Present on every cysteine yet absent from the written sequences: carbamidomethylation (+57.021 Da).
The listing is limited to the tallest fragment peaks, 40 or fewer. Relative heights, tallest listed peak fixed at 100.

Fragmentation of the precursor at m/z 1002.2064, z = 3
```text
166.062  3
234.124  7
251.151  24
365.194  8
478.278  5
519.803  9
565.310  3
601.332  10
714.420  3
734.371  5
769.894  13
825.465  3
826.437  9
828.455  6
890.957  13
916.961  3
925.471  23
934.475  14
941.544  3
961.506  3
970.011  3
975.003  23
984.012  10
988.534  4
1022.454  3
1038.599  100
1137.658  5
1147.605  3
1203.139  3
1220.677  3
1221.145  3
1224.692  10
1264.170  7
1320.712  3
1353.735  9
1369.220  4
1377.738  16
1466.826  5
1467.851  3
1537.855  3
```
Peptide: LHNLSFLYLDHNALESVPLNLPESLR
P(correct): 99%
Elemental formula: C137H214N36O40 | Calculated monoisotopic mass: 3003.5818 Da | Error: +5.2 ppm | Share of listed intensity explained: 90% | Cleavages seen: 16 of 25 | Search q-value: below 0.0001
Identified fragments: {"251.151": "b2", "365.194": "b3", "478.278": "b4", "519.803": "y9(2+)", "565.310": "b5", "601.332": "y5", "714.420": "y6", "734.371": "b12(2+)", "769.894": "b13(2+)", "825.465": "b7", "826.437": "b14(2+)", "828.455": "y7", "890.957": "b15(2+)", "925.471": "b16-H2O(2+)", "934.475": "b16(2+)", "941.544": "y8", "975.003": "b17-H2O(2+)", "984.012": "b17(2+)", "988.534": "b8", "1038.599": "y9", "1137.658": "y10", "1224.692": "y11", "1264.170": "y22(2+)", "1320.712": "y23(2+)", "1353.735": "y12", "1369.220": "y24-NH3(2+)", "1377.738": "y24(2+)", "1466.826": "y13", "1537.855": "y14"}

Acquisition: Peptides were produced with trypsin as the protease. Data were collected with HCD fragmentation on Orbitrap Fusion Lumos.